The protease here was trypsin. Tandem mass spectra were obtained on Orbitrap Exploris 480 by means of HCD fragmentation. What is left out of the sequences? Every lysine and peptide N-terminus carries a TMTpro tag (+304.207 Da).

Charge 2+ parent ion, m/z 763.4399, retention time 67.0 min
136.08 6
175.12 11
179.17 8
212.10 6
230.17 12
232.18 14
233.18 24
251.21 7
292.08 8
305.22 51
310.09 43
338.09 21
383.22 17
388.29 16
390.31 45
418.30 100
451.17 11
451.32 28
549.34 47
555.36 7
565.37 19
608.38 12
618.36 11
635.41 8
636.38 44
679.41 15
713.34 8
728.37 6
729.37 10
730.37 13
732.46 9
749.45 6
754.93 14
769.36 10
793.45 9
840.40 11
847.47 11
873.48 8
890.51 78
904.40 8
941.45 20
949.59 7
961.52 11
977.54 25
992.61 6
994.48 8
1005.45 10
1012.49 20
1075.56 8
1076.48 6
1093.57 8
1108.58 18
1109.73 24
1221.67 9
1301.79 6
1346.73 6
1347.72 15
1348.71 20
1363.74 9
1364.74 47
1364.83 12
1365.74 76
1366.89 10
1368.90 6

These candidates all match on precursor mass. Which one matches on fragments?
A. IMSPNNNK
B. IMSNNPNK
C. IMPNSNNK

Best fit: A
b and y ions that find a matching peak: 13 for A, 10 for B and 10 for C.

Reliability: 99%
Marked peaks: 212.10 -> int(PN); 305.22 -> whole tag; 390.31 -> a(1); 418.30 -> b(1); 451.32 -> y(1); 549.34 -> b(2); 565.37 -> y(2); 608.38 -> a(3); 618.36 -> b(3)-H2O; 636.38 -> b(3); 679.41 -> y(3); 754.93 -> parent-NH3^2+; 793.45 -> y(4); 847.47 -> b(5); 873.48 -> y(5)-NH3; 890.51 -> y(5); 961.52 -> b(6); 977.54 -> y(6); 1075.56 -> b(7); 1108.58 -> y(7)